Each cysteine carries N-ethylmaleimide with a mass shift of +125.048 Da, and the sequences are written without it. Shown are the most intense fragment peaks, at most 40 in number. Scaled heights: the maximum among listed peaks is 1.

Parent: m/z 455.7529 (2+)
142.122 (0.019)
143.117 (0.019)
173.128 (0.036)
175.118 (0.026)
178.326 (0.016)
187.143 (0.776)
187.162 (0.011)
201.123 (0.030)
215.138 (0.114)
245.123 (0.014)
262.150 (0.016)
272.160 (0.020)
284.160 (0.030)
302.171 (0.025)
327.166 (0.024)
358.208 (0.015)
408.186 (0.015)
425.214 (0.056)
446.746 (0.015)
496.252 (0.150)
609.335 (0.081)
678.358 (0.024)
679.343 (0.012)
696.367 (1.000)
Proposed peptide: TISLAYSR (confident)
Mods: none
Calculated mass: 909.4920 Da
Intensity explained: 96%
Backbone bonds with an ion: 6 of 7
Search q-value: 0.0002
Precursor neutral mass: 909.491 Da
Residues the ladder does not order: T1-I2
Fragment assignments:
- internal IS-CO, 173.128
- y1, 175.118
- a2, 187.143
- internal IS, 201.123
- b2, 215.138
- y2-NH3, 245.123
- y2, 262.150
- internal SLA, 272.160
- b3-H2O, 284.160
- b3, 302.171
- y3-NH3, 408.186
- y3, 425.214
- precursor-H2O^2+, 446.746
- y4, 496.252
- y5, 609.335
- y6-H2O, 678.358
- y6-NH3, 679.343
- y6, 696.367

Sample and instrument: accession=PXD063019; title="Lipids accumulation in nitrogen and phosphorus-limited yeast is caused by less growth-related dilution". The study covers Yarrowia lipolytica and Rhodotorula toruloides. The protease here was trypsin. Ions fragmented via HCD.